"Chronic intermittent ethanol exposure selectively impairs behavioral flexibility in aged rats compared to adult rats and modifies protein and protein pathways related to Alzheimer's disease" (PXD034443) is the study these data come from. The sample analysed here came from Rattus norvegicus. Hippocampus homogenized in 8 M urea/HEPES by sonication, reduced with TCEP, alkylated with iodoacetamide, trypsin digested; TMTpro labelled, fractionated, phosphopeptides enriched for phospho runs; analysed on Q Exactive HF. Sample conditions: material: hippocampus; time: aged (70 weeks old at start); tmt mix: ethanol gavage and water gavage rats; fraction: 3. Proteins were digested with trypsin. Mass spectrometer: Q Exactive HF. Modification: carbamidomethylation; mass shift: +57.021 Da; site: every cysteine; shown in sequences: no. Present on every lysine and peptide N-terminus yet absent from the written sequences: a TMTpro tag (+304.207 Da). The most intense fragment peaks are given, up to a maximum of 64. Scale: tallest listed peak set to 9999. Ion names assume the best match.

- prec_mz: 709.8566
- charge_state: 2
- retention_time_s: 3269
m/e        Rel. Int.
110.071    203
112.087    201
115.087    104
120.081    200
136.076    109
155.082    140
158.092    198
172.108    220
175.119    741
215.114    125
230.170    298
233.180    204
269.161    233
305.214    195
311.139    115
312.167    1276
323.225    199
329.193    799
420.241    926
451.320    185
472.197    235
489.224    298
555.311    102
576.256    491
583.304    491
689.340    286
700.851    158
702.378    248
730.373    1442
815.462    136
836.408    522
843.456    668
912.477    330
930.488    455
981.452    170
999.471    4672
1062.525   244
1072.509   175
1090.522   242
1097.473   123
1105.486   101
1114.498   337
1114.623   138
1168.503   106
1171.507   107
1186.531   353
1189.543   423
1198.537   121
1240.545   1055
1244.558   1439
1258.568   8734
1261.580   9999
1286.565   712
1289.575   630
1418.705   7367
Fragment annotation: 175.119 -> y1, 329.193 -> y3, 489.224 -> y4, 576.256 -> y5, 689.340 -> y6, 836.408 -> y7, 999.471 -> y8, 420.241 -> b1, 583.304 -> b2, 730.373 -> b3, 843.456 -> b4, 930.488 -> b5, 1090.522 -> b6, 158.092 -> y1-NH3, 215.114 -> y2-NH3, 312.167 -> y3-NH3, 472.197 -> y4-NH3, 981.452 -> y8-H2O, 912.477 -> b5-H2O, 1072.509 -> b6-H2O, 555.311 -> a2, 702.378 -> a3, 815.462 -> a4, 1062.525 -> a6, 700.851 -> prec-H2O 2+, 1418.705 -> prec, 112.087 -> imm(R-NH3), 120.081 -> imm(F), 136.076 -> imm(Y), 305.214 -> cleaved tag
Best match: DYFISCPGR [0.99]
Modifications: only the fixed ones
Molecular formula: C57[13C]7H96N14[15N]2O18S
Mass error: +0.1 ppm
Intensity explained: 47%
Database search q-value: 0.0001
Taxon: Rattus norvegicus